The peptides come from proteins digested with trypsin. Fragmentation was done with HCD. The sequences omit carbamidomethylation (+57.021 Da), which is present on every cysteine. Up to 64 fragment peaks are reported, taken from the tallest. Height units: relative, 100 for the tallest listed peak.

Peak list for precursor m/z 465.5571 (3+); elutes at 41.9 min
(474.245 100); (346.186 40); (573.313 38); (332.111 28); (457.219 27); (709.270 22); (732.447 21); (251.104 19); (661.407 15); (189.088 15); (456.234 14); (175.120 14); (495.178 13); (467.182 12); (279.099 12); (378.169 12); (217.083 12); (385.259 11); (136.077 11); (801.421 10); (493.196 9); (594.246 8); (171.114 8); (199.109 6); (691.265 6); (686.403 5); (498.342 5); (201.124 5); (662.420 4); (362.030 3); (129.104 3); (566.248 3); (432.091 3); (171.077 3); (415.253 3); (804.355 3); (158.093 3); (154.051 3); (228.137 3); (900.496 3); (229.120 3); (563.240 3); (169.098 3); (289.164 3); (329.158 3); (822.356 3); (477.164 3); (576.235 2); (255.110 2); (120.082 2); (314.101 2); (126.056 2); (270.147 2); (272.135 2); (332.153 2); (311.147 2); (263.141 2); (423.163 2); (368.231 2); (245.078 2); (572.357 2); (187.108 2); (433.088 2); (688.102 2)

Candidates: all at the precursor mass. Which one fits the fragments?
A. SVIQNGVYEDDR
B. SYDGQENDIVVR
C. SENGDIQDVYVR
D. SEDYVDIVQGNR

Pick D, SEDYVDIVQGNR.

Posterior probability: 99%
Annotation:
y1 +R	175.12
y2 +N	289.16
y3 +G	346.19
y4 +Q	474.25
y5 +V	573.31
y6 +I	686.40
y7 +D	801.42
y8 +V	900.50
b2 +SE	217.08
b3 +D	332.11
b4 +Y	495.18
b5 +V	594.25
b6 +D	709.27
b7 +I	822.36
y1-NH3	158.09
y2-NH3	272.14
y3-NH3	329.16
y4-H2O	456.23
y4-NH3	457.22
b3-H2O	314.10
b4-H2O	477.16
b5-H2O	576.24
b6-H2O	691.27
b7-H2O	804.36
a2	189.09
a4	467.18
a5	566.25
DI-CO internal	201.12
VQ internal	228.14
DI internal	229.12
ED internal	245.08
DY-CO internal	251.10
YV internal	263.14
DY internal	279.10
DYV internal	378.17
DYVD internal	493.20
immonium Y	136.08